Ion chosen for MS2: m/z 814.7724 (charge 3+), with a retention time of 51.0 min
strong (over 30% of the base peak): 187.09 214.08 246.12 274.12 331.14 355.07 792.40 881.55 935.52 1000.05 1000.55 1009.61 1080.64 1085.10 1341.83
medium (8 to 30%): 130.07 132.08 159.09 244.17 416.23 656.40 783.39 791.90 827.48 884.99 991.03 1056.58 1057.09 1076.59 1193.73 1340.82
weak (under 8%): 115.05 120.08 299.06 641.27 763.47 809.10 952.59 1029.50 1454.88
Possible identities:
- SWGLETDEALFLAGAPKGPLLEK (very high)
Mods: none
Elemental formula: C113H176N26O34
Calculated mass: 2441.2842 Da
Fragment ions:
246.12,a2
1085.10,y21^2
274.12,b2
331.14,b3
1080.64,y11
1009.61,y10
935.52,y18^2
881.55,y8
1000.05,y19^2
1193.73,y12
130.07,y2-NH3^2
1057.09,y20^2 M+1
656.40,y6
884.99,y17^2
827.48,y16^2
1076.59,y21-NH3^2
991.03,y19-H2O^2
1056.58,y20^2
159.09,imm(W)
120.08,imm(F)
952.59,y9
809.10,parent-NH3^3

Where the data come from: Organism(s): Homo sapiens. For digestion, trypsin was used. Fragmentation = HCD.